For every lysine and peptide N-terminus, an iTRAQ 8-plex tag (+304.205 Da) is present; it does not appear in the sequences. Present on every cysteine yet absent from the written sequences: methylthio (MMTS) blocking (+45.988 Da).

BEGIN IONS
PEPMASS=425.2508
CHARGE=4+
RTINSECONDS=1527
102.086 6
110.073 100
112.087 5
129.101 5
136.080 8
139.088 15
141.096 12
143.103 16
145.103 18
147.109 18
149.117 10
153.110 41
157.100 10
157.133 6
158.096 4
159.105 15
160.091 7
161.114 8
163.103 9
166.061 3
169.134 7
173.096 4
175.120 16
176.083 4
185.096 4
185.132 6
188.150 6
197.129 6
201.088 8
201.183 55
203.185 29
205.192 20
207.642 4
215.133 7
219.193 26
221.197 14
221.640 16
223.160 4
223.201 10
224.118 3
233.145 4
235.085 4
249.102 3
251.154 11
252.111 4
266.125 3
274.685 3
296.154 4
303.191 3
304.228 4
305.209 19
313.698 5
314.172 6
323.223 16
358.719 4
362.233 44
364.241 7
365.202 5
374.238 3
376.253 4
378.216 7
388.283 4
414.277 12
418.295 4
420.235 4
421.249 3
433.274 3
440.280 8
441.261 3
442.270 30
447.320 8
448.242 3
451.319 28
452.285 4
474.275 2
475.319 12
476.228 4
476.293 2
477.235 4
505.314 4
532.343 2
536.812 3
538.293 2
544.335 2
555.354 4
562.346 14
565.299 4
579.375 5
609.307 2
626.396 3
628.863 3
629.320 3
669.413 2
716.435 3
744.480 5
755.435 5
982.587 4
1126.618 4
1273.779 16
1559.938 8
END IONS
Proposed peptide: HLAELNHQK (prob. 0.99)
Calculated monoisotopic mass: 1696.9834 Da
Precursor error: -5.5 ppm
Matched intensity: 28%
Cleavages seen: 7 of 8
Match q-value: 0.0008
Organism: Homo sapiens
Observed mass: 1696.974 Da
Stretches of unproven order: L5-N6
Fragment assignments:
| m/z | ion |
|---|---|
| 110.07 | Imm-H |
| 221.64 | b1(2+) |
| 305.21 | tag ion |
| 313.70 | b3(2+) |
| 314.17 | internal-LAE |
| 358.72 | y3(2+) |
| 378.22 | b4(2+) |
| 414.28 | a1 |
| 442.27 | b1 |
| 451.32 | y1 |
| 536.81 | y6(2+) |
| 555.35 | b2 |
| 562.35 | y2-NH3 |
| 579.38 | y2 |
| 626.40 | b3 |
| 628.86 | y8(2+) |
| 716.44 | y3 |
| 755.44 | b4 |
| 1126.62 | y7-NH3 |

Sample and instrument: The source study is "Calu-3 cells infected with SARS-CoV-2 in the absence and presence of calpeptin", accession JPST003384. Sample from Homo sapiens. Sample conditions: strain: Calu-3; material: cells. Peptides were generated by digestion with trypsin. Acquisition instrument: TripleTOF 5600.